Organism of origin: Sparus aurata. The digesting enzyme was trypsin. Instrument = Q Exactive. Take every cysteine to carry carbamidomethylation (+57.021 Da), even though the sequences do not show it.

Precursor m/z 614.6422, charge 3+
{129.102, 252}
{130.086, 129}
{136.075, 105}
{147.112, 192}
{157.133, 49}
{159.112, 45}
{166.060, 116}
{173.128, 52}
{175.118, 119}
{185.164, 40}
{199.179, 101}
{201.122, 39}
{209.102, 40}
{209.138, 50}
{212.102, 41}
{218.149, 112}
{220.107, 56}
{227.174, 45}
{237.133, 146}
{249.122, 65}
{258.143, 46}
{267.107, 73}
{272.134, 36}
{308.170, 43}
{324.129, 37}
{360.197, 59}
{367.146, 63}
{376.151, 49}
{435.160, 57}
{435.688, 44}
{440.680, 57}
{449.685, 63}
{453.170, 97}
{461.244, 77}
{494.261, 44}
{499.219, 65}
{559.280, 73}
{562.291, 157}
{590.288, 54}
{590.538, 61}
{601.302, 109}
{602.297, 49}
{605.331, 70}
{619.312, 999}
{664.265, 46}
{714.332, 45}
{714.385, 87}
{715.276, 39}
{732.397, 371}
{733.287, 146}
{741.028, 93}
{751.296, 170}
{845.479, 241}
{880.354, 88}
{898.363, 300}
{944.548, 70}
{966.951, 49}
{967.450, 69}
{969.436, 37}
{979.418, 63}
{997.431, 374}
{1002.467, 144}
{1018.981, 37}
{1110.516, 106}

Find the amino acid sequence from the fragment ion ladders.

Neutral mass 1840.905 Da (precursor m/z 614.6422, 3+).

With water plus a proton (19.018) as the starting point, the y ladder from the C-terminus reads:
y1 175.118: +156.100 = R
y3 360.197: +185.079 = possibly A + N, or G + Q (order not shown)
y4 461.244: +101.047 = T
y5 562.291: +101.047 = T
y6 619.312: +57.021 = G
y7 732.397: +113.085 = L/I
y8 845.479: +113.082 = L/I
y9 944.548: +99.069 = V
Last y ion to MH+: 897.36 = a gap that this step does not resolve

b series, N-terminal end first, starting from the mass of a proton (1.007):
b2 267.107: +266.100 = possibly E + H (order not shown)
b3 324.129: +57.022 = G
b4 453.170: +129.041 = E
b6 664.265: +211.095 = possibly N + P (order not shown)
b7 751.296: +87.031 = S
b8 898.363: +147.067 = F
b9 997.431: +99.068 = V
b10 1110.516: +113.085 = L/I

Putting the steps together: [266.100 Da]GE[211.095 Da]SFVLLGTT[185.079 Da]R. This is not a full sequence. L = Leu or Ile.

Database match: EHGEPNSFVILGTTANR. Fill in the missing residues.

Gap 266.100 -> EH (266.102)
Gap 211.095 -> PN (211.096)
Gap 185.079 -> AN (185.080)
The whole peptide comes to 1840.907 Da, against 1840.905 measured.

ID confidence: 99%
Peak assignments: y1 = 175.118 | int IL-CO = 199.179 | int PN = 212.102 | int IL = 227.174 | b2 = 267.107 | y2-NH3 = 272.134 | b3 = 324.129 | y3 = 360.197 | b7-H2O 2+ = 367.146 | b7 2+ = 376.151 | b4-H2O = 435.160 | b8-H2O 2+ = 440.680 | b8 2+ = 449.685 | b4 = 453.170 | y4 = 461.244 | b9 2+ = 499.219 | y5 = 562.291 | y6-H2O = 601.302 | y6 = 619.312 | b6 = 664.265 | y7-H2O = 714.385 | y7 = 732.397 | b7-H2O = 733.287 | b7 = 751.296 | y8 = 845.479 | b8-H2O = 880.354 | b8 = 898.363 | y9 = 944.548 | a9 = 969.436 | b9-H2O = 979.418 | b9 = 997.431 | b10 = 1110.516